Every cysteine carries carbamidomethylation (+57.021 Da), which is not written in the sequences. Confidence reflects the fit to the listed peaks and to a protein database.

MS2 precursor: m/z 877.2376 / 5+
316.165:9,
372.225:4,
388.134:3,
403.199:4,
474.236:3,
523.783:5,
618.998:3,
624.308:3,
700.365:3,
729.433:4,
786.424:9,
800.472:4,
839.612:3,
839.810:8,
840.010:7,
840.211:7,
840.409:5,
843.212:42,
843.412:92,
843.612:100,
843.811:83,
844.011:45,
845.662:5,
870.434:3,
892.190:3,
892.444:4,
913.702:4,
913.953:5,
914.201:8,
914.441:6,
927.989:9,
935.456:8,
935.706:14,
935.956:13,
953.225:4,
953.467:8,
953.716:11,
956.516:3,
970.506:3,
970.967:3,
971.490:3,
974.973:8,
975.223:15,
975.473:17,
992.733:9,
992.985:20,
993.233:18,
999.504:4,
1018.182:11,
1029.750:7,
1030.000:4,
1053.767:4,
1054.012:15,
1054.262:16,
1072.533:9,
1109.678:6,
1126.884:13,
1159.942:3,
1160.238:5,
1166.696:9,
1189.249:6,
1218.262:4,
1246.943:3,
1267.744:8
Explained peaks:
523.783: y8++
786.424: y13++
927.989: y15++
618.998: y15+++
1018.182: y26+++
1072.533: y27+++
1126.884: y28+++
1246.943: y32+++
843.212: y37^5
843.412: b24+++
Putative peptide: GIPFASASSSVYYGSYSRPYGSDKPWPSLLDKEREESLR
ID confidence: 0.60
Close rivals: none of these 0.40

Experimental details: Sample source (organism): Homo sapiens. Sample conditions: strain: HEK293T; material: cells. The peptides come from proteins digested with trypsin. The experiment used HCD for fragmentation.